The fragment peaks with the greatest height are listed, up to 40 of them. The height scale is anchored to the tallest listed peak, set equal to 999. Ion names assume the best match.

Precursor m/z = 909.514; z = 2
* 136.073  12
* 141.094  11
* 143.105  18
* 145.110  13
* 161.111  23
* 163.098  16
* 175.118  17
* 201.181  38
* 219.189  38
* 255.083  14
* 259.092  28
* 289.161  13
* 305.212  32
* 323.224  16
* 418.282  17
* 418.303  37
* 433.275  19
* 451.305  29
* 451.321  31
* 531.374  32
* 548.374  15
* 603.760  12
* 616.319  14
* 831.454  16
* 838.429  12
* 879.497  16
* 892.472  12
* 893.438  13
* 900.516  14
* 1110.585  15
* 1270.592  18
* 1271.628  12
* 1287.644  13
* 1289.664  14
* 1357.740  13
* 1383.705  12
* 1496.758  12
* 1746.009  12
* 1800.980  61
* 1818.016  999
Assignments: 175.118 [y1] | 289.161 [y3] | 1287.644 [y11] | 418.303 [b1] | 531.374 [b2] | 1383.705 [y12-NH3] | 900.516 [precursor-H2O++] | 1818.016 [precursor] | 305.212 [tag ion]
Top hit: (+304.21)-LIWLESRPTEGGR
Certainty: probable, 90%
Theoretical neutral mass: 1817.0102 Da; Share of listed intensity explained: 66%; Backbone bonds with an ion: 4 of 12; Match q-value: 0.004; Neutral mass: 1817.013 Da; Residues the ladder does not order: W3-E10

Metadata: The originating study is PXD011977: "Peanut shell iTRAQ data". The sample comes from Arachis hypogaea. Experimental condition: run type: fraction series; material: shell; extract: high-pH reversed-phase peptide fraction; itraq channels: mixed treatment conditions. The sample was digested using trypsin. MS instrument: TripleTOF 5600.